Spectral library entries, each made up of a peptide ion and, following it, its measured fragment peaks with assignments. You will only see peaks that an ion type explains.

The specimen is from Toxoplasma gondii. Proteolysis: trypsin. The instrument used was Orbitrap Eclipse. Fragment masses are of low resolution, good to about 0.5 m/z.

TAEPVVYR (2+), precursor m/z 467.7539
145.09 51 a(2)
173.14 59 b(2)
175.13 23 y(1)
317.34 29 y(5)++
338.21 16 y(2)
437.24 25 y(3)
438.22 10 y(3) M+1
458.78 17 parent-H2O++
536.51 21 y(4)
633.46 100 y(5)
634.45 50 y(5) M+1
762.58 25 y(6)
Match probability: 99%

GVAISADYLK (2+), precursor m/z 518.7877
86.12 56 L/I immonium
129.09 100 a(2)
136.10 18 Y immonium
147.12 16 y(1)
157.11 80 b(2)
228.19 49 b(3)
260.28 13 y(2)
341.32 13 b(4)
423.24 17 y(3)
490.26 12 y(9)++
509.85 19 parent-H2O++
609.47 15 y(5)
614.36 9 b(7)
696.44 97 y(6)
697.47 28 y(6) M+1
809.52 31 y(7)
810.53 16 y(7) M+1
880.61 67 y(8)
881.57 30 y(8) M+1
Match probability: 99%

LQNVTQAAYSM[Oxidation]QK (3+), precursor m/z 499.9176
129.15 26 y(1)-H2O
136.06 100 Y immonium
242.16 26 b(2)
258.14 20 y(2)-NH3
333.71 29 b(6)-H2O++
336.80 15 y(5)++
356.24 31 b(3)
422.34 19 y(3)
427.28 15 a(4)
455.32 37 b(4)
509.27 56 y(4)
510.30 20 y(4) M+1
513.33 25 y(9)-H2O++
556.42 16 b(5)
672.34 75 y(5)
673.32 25 y(5) M+1
743.41 39 y(6)
744.45 15 y(6) M+1
814.52 31 y(7)
Match probability: 99%

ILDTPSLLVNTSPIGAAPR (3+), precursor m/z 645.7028
175.10 24 y(1)
199.20 100 a(2)
227.14 50 b(2)
341.43 11 y(7)++
342.26 58 b(3)
343.23 28 y(3)
471.25 14 y(5)
681.50 37 y(7)
682.52 17 y(7) M+1
768.52 11 y(8)
Match probability: 99%